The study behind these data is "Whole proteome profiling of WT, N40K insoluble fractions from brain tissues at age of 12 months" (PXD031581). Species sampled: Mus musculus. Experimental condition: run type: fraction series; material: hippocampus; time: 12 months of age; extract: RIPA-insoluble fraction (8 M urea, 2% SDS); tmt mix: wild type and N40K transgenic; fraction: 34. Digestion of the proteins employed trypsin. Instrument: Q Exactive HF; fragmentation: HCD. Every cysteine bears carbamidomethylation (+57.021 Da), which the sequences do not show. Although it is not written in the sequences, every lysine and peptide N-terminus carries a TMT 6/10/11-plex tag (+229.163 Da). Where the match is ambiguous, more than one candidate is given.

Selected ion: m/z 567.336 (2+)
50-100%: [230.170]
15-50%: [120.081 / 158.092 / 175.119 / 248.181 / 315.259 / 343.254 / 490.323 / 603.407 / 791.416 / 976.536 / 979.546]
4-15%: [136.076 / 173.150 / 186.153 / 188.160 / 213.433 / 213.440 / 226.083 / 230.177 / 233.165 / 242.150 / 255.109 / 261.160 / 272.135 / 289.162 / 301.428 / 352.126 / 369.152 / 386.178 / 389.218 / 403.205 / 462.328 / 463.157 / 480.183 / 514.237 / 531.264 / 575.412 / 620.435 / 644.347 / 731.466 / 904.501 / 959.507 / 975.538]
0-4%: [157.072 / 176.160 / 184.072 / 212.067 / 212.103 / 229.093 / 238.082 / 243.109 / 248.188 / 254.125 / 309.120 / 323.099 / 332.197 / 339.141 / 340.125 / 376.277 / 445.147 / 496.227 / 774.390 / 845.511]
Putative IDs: {"IFLQNNR": "99%"}
Modifications: only the fixed ones
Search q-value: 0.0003
Protein match: Reticulon-4 receptor-like 1 (Rtn4rl1, Q8K0S5)
Protein positions: 59-65
Observed mass: 1132.657 Da
Order not shown by the fragments: none
Interpreted peaks:
120.081 → imm. F
158.092 → y1-NH3
175.119 → y1
229.093 → internal NN
230.170 → cleaved tag
233.165 → internal FL-CO
242.150 → internal LQ
243.109 → internal QN
261.160 → internal FL
272.135 → y2-NH3
289.162 → y2
315.259 → a1
343.254 → b1
386.178 → y3-NH3
389.218 → internal FLQ
403.205 → y3
462.328 → a2
490.323 → b2
514.237 → y4-NH3
531.264 → y4
575.412 → a3
603.407 → b3
644.347 → y5
731.466 → b4
774.390 → y6-NH3
791.416 → y6
845.511 → b5